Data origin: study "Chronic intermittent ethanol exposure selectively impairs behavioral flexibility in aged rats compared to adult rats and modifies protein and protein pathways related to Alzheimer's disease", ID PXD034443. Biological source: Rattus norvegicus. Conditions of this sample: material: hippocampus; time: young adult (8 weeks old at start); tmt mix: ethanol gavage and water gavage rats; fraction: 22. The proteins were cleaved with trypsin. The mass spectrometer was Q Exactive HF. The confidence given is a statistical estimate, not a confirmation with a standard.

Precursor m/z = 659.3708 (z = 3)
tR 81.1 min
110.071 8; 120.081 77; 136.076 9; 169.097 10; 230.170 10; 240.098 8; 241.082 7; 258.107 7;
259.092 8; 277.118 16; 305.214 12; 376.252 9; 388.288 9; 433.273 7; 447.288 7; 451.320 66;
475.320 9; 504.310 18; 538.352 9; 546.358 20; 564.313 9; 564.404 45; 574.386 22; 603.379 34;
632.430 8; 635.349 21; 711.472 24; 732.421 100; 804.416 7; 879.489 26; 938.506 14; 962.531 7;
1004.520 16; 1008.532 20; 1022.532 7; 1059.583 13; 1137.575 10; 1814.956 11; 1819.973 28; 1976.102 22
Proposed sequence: (tmtpro)-AAGVEFEEQFLK(tmtpro)
ID confidence: confident, 99%
Chemical formula: C79[13C]14H144N16[15N]4O26; Precursor mass error: -0.3 ppm; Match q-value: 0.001; Protein match: Glutathione S-transferase alpha-3 (Gsta3, P04904); Precursor neutral mass: 1975.091 Da
Peak assignments: 120.081 = F immonium; 240.098 = internal EQ-18; 241.082 = internal EE-18; 258.107 = internal EQ; 259.092 = internal EE; 277.118 = internal EF; 305.214 = whole tag; 376.252 = b1; 447.288 = b2; 451.320 = y1; 504.310 = b3; 564.404 = y2; 603.379 = b4; 711.472 = y3; 732.421 = b5; 879.489 = b6; 1008.532 = b7; 1137.575 = b8; 1976.102 = precursor